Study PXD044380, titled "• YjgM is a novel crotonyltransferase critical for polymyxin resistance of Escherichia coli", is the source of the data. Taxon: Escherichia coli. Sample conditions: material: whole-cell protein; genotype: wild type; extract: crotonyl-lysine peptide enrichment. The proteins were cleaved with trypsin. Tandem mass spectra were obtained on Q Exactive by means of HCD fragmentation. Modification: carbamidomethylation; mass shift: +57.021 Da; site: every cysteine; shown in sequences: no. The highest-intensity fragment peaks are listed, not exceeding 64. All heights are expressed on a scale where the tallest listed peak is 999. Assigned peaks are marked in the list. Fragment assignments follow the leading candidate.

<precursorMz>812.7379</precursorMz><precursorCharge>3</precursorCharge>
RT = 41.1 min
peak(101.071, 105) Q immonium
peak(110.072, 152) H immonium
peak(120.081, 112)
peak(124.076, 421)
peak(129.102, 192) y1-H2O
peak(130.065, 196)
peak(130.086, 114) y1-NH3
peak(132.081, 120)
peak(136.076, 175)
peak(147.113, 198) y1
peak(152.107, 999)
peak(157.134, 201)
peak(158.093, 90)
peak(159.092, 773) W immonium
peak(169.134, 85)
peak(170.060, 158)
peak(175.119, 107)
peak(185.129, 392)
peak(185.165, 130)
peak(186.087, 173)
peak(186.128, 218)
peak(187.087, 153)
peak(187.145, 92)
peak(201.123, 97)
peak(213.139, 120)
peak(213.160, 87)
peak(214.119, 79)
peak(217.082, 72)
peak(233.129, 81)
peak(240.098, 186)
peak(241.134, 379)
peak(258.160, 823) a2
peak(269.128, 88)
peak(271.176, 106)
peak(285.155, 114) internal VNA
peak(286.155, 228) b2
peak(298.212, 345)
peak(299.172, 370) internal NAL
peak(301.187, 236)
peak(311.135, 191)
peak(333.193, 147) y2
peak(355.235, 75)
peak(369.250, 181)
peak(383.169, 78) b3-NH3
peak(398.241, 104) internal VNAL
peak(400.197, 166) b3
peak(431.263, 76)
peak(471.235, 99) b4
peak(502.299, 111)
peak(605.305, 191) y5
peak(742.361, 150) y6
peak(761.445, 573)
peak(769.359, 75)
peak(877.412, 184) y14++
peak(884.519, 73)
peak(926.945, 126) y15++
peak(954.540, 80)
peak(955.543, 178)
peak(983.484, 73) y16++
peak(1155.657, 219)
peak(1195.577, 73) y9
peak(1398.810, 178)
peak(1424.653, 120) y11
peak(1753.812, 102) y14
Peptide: WVNALVSELNDK(+68.03)EQHGSQWK (0.99)
Formula: C109H162N30O34 | Taxon: Escherichia coli | Observed mass: 2435.192 Da